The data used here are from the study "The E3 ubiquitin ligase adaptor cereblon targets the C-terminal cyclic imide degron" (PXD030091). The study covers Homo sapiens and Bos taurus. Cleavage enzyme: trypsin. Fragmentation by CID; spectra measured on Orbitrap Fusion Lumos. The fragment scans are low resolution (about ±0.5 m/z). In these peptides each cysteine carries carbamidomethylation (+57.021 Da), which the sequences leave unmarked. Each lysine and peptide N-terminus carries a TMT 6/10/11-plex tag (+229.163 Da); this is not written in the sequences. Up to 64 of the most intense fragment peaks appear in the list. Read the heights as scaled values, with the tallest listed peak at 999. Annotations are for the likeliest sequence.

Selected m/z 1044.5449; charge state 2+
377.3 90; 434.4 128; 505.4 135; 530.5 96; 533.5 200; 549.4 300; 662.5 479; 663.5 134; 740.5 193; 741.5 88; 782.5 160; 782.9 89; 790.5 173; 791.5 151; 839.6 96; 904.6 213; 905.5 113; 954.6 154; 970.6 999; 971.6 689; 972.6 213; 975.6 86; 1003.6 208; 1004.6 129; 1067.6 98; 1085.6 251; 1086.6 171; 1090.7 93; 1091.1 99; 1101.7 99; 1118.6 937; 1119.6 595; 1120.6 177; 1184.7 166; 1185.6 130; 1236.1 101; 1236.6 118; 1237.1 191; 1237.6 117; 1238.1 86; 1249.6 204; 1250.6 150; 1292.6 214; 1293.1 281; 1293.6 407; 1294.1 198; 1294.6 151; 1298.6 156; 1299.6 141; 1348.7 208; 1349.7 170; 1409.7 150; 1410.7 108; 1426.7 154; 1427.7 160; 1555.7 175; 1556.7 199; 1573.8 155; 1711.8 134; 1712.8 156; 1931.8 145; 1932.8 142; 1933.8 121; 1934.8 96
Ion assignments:
  740.5 y6
  839.6 y7 +V
  970.6 y8 +M
  1085.6 y9 +D
  1184.7 y10 +V
  1298.6 y11 +N
  1426.7 y12 +Q
  1555.7 y13 +E
  1711.8 y15 +GV
  377.3 b1 +F
  434.4 b2 +G
  533.5 b3 +V
  662.5 b4 +E
  790.5 b5 +Q
  904.6 b6 +N
  1003.6 b7 +V
  1118.6 b8 +D
  1249.6 b9 +M
  1348.7 b10 +V
  1067.6 y9-H2O
  1101.7 b8-NH3
  505.4 a3
  975.6 a7
  1090.7 a8
  663.5 b4 13C
  741.5 y6 13C
  905.5 b6 13C
  971.6 y8 13C
  1004.6 b7 13C
  1086.6 y9 13C
  1119.6 b8 13C
  1185.6 y10 13C
  1250.6 b9 13C
  1299.6 y11 13C
  1349.7 b10 13C
  1427.7 y12 13C
  1556.7 y13 13C
  1712.8 y15 13C
Leading candidate: FGVEQNVDMVFASFIR (prob. 99%)
Modified residues: only the fixed ones
Chemical formula: C93[13C]4H147N22[15N]O26S
Monoisotopic mass: 2087.0713 Da
Share of listed intensity explained: 67%
Neutral mass: 2087.075 Da
Order not fixed by the main ion series: F11-R16